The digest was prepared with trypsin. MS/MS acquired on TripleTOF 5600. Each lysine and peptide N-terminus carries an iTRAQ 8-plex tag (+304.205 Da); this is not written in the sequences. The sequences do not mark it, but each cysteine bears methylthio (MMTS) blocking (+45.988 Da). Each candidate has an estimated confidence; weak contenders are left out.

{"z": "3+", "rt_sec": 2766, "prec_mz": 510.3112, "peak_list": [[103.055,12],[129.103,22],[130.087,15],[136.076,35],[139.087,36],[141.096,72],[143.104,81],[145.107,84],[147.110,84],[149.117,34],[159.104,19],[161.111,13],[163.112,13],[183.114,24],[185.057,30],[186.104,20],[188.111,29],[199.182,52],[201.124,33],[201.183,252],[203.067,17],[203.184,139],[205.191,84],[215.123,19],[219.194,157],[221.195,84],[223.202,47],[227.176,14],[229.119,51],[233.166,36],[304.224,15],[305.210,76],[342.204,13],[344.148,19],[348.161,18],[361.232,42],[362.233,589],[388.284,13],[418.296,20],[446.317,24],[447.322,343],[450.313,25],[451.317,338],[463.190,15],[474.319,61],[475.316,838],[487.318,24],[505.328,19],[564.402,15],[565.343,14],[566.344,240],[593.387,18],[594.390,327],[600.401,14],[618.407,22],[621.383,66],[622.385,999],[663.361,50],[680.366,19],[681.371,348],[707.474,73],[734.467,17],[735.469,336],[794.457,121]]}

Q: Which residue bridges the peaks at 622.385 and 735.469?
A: The spacing of 113.084 matches leucine or isoleucine (L/I), whose residue mass is 113.084.

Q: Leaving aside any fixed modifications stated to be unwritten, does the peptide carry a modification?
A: No reportable modification.

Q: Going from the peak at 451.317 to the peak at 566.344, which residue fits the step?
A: Observed 115.027, residue mass 115.027, matched to aspartate (D).

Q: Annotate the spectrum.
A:
  451.317 y1+ +K
  566.344 y2+ +D
  681.371 y3+ +D
  794.457 y4+ +I
  362.233 b1+ +G
  475.316 b2+ +L
  622.385 b3+ +F
  735.469 b4+ +I
  663.361 y3-H2O+
  447.322 a2+
  594.390 a3+
  707.474 a4+
  199.182 internal II-CO
  201.124 internal ID-CO
  227.176 internal II
  229.119 internal ID
  342.204 internal IID
  305.210 whole tag

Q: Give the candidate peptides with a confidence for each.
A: GLFIIDDK
Assignment confidence: very strong, 99%

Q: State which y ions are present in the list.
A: y1, y2, y3 and y4.

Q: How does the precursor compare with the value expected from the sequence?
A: Calculated m/z 510.3113 implies an error of -0.3 ppm.